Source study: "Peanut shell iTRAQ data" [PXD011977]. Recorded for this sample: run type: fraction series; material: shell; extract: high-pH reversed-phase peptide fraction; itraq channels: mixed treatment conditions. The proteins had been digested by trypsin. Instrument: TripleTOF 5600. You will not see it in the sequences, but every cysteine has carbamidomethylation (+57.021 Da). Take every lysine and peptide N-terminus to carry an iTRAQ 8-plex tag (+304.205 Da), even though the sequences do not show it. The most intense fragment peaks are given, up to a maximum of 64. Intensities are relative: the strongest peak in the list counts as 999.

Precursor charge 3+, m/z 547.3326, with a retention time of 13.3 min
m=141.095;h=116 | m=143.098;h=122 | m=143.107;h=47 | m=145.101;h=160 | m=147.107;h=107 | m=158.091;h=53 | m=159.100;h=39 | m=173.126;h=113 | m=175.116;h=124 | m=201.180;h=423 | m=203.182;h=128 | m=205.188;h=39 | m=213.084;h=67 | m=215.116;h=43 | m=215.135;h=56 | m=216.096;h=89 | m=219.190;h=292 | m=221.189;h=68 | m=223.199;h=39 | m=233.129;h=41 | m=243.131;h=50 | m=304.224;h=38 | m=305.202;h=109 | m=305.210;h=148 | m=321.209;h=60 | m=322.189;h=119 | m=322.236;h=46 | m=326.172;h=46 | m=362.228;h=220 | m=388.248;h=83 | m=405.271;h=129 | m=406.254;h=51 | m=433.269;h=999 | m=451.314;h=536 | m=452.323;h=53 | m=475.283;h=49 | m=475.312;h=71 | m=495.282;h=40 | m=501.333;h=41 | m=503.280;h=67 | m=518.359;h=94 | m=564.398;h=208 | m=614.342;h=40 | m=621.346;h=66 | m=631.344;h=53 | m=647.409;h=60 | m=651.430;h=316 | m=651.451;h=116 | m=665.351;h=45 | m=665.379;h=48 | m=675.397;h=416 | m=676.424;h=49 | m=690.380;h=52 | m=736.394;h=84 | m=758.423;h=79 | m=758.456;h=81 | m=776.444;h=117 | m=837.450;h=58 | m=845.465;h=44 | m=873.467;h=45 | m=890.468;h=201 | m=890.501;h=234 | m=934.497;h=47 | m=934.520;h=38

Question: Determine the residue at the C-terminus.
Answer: K, lysine.

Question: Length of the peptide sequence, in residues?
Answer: Number of residues: 9.

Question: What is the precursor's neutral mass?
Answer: Computed: 1638.976 Da. Method: (m/z − 1.00728) × 3.

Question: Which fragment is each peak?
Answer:
451.31 → y1+
564.40 → y2+
651.43 → y3+
433.27 → b1+
675.40 → b3+
776.44 → b4+
890.50 → b5+
758.42 → b4-H2O+
873.47 → b5-NH3+
405.27 → a1+
518.36 → a2+
647.41 → a3+
216.10 → int(TN)
243.13 → int(LE)
305.21 → whole tag

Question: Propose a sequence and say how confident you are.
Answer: QLETNVSLK
Confidence: 99%

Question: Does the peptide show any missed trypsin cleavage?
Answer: The peptide contains none.

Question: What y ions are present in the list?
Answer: y1, y2 and y3.

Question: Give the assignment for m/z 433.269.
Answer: m/z 433.269 is identified as b1+, representing the first residue (Q), charge 1+.

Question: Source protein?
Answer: NAD-dependent epimerase/dehydratase domain-containing protein (Ahy_A06g027525, A0A445CNY6), residues 152 to 160.